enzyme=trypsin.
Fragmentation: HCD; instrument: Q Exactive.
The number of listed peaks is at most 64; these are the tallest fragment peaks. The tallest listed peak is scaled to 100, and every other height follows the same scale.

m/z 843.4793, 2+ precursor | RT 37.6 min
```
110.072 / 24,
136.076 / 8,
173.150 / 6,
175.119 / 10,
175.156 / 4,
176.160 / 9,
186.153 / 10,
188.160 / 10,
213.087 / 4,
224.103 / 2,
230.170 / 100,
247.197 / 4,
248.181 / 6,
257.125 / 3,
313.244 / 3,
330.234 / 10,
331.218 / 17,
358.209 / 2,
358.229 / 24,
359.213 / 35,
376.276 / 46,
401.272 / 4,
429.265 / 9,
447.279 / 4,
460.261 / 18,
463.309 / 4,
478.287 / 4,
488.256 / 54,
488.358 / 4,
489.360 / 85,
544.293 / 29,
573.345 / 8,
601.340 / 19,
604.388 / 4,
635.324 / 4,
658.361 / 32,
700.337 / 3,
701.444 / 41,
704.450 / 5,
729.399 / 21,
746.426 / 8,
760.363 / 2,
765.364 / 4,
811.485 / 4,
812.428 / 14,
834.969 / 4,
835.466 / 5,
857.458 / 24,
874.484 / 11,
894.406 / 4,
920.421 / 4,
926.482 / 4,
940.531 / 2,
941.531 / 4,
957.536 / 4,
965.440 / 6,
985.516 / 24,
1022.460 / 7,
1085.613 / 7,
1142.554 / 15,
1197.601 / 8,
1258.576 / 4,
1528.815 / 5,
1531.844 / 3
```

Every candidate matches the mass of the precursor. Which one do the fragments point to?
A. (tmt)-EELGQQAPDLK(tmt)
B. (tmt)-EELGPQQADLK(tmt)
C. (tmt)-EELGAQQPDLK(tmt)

Option: C; peptide: (tmt)-EELGAQQPDLK(tmt).

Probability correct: 0.99
Peak assignments:
mz,ion
213.087,int PD
230.170,whole tag
257.125,int QQ
331.218,a1
359.213,b1
376.276,y1
460.261,a2
488.256,b2
489.360,y2
573.345,a3
601.340,b3
604.388,y3
658.361,b4
701.444,y4
729.399,b5
811.485,y5-H2O
834.969,precursor-NH3 2+
835.466,precursor-NH3 2+ isotope
857.458,b6
940.531,y6-NH3
985.516,b7
1085.613,y8
1197.601,b9